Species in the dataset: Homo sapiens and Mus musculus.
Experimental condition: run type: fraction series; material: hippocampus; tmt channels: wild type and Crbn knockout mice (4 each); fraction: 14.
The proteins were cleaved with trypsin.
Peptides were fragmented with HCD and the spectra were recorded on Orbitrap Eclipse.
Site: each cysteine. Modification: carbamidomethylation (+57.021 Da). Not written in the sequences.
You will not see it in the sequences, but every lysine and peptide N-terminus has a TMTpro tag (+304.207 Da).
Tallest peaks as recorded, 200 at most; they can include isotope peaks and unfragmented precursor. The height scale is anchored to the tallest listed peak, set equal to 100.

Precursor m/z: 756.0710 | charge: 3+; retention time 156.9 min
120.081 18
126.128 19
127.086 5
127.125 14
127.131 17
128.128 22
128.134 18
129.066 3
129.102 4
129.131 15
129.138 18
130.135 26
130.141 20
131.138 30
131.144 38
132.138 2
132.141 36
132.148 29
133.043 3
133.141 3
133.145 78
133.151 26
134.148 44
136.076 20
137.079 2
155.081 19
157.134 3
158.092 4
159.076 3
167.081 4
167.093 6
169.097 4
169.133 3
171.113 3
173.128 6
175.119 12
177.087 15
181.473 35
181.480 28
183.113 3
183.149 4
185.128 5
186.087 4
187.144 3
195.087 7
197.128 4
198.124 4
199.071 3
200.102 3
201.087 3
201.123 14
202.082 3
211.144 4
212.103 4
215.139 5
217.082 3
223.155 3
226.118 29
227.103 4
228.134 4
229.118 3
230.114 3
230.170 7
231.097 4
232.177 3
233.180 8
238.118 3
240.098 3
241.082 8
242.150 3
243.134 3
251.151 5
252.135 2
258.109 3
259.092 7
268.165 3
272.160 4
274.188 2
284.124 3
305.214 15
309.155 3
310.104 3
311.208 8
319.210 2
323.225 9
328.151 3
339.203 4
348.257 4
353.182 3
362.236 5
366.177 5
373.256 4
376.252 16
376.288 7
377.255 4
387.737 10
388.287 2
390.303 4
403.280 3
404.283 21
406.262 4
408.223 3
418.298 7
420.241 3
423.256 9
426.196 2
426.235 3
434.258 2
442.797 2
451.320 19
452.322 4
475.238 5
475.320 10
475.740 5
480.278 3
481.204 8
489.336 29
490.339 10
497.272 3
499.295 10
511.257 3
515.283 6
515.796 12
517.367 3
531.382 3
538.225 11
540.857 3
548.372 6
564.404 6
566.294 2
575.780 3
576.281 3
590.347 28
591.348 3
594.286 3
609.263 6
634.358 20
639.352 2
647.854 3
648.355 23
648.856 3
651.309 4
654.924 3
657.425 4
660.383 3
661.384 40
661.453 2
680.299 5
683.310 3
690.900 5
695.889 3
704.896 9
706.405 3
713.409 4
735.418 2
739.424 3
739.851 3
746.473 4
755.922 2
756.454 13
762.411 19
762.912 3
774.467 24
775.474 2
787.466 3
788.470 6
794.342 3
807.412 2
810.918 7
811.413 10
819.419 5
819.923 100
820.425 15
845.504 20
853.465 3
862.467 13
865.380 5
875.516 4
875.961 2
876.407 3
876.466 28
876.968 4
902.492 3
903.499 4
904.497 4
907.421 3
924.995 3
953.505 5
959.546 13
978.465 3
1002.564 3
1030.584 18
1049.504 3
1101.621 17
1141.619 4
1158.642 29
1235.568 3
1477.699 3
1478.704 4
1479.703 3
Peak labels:
126.128 reporter
127.086 internal-PG-28
127.125 reporter
127.131 reporter
128.128 reporter
128.134 reporter
129.066 internal-AG
129.131 reporter
129.138 reporter
130.135 reporter
130.141 reporter
131.138 reporter
131.144 reporter
132.138 reporter
132.141 reporter
132.148 reporter
133.141 reporter
133.145 reporter
133.151 reporter
134.148 reporter
155.081 internal-PG
157.134 internal-AL-28
158.092 internal-AN-28
159.076 y2-18
167.093 internal-GH-28
173.128 internal-LS-28
177.087 y2
183.113 internal-LS-18
183.149 internal-LP-28
185.128 internal-AL
186.087 internal-AN
195.087 internal-GH
200.102 internal-AAG
201.123 internal-LS
211.144 internal-LP
223.155 internal-HL-28
226.118 internal-PGA
229.118 internal-LD
242.150 internal-GAL
251.151 internal-HL
258.109 internal-ADA
268.165 internal-LPG
272.160 y3-18
305.214 tag ion
339.203 internal-LPGA
366.177 internal-HLD
376.288 a1
404.283 b1
426.235 internal-PGALS
475.320 b2
481.204 internal-HLDD
497.272 y6-18
515.283 y6
590.347 b3
591.348 b3 isotope
639.352 b11-18^2
648.355 b11^2
648.856 b11^2 isotope
661.384 b4
695.889 b12-18^2
704.896 b12^2
746.473 a5
762.411 b13^2
762.912 b13^2 isotope
774.467 b5
775.474 b5 isotope
810.918 b14-18^2
811.413 b14-17^2
819.923 b14^2
820.425 b14^2 isotope
845.504 b6
876.466 b15^2
876.968 b15^2 isotope
924.995 b16^2
953.505 b17^2
959.546 b7
1030.584 b8
1101.621 b9
1141.619 b10-17
1158.642 b10
Top candidate: VADALANAAGHLDDLPGALSA
Confidence: 99%
Alternative assignments: none in contention
PTMs: only the fixed ones; Error: -0.6 ppm; Matched intensity: 63%; Bond coverage: 18 of 20; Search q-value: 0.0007; Residues the ladder does not order: A18-L19, S20-A21